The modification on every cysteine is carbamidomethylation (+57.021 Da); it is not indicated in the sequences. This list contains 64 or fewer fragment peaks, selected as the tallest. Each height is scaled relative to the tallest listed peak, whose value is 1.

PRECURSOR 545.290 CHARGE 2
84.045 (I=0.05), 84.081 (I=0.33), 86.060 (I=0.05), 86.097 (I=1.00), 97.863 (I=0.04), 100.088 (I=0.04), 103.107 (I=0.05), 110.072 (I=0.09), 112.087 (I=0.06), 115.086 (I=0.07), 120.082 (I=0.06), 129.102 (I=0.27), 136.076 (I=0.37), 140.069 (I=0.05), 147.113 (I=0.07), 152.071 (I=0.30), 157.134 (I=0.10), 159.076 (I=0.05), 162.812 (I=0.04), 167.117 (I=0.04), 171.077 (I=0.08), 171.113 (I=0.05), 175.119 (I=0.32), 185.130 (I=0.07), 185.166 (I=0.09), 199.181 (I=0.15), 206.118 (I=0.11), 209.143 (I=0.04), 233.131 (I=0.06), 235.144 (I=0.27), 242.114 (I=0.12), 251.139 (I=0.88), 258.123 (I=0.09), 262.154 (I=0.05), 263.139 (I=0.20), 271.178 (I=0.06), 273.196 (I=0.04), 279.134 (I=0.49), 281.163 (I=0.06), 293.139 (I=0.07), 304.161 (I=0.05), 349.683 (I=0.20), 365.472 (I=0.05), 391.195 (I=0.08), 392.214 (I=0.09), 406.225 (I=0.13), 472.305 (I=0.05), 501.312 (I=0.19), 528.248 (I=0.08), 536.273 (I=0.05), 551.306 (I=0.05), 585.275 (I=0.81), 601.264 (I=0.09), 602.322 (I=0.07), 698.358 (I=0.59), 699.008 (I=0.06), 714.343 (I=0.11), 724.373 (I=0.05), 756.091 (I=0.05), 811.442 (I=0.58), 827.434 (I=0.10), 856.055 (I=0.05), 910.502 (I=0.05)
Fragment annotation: no assignments
ID: unassigned
Measured neutral mass: 1088.565 Da

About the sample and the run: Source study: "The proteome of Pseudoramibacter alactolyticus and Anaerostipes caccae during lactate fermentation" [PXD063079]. Species in the dataset: Anaerostipes caccae and Pseudoramibacter alactolyticus. Recorded for this sample: material: cells; time: mid-exponential phase. Digestion enzyme: trypsin. Run on Q Exactive, fragmented with HCD.